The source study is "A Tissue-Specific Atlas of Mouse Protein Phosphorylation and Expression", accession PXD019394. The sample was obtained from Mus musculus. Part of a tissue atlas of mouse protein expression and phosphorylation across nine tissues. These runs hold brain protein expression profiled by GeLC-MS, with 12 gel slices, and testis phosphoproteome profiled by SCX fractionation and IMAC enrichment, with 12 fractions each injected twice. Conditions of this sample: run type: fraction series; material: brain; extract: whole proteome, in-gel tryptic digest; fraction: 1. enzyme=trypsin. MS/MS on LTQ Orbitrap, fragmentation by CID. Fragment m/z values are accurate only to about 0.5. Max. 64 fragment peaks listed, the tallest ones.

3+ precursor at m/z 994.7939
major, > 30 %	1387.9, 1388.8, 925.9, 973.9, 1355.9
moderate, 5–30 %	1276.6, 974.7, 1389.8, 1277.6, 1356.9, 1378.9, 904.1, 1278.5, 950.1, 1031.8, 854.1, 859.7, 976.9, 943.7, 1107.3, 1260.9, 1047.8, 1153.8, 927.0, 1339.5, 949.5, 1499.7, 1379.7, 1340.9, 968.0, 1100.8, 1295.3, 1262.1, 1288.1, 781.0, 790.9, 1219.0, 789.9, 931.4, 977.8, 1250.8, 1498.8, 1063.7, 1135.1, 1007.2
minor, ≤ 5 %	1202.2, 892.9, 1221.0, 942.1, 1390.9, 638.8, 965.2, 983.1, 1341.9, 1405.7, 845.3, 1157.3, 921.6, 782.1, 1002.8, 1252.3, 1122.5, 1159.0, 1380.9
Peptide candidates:
1. HAPGVSKEDAEEQTVKPGPEEAM[Oxidation]SEEGK, 0.90
PTMs: oxidation on M23 | Elemental formula: C123H196N34O50S | Precursor mass error: +1.3 ppm | Matched intensity: 31% | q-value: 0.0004 | From protein: Microtubule-associated protein 1A (Map1a, Q9QYR6) | Organism: Mus musculus | Neutral mass: 2981.360 Da | Residues the ladder does not order: H1-A2, P3-D9, A10-E12, Q13-V15, P17-G18, P19-K28
Peak identities: y10 1122.5, y12 1276.6, y19++ 1031.8, y26++ 1387.9, y26+++ 925.9, b12 1250.8, b15++ 789.9, b16++ 854.1, y12 isotope 1277.6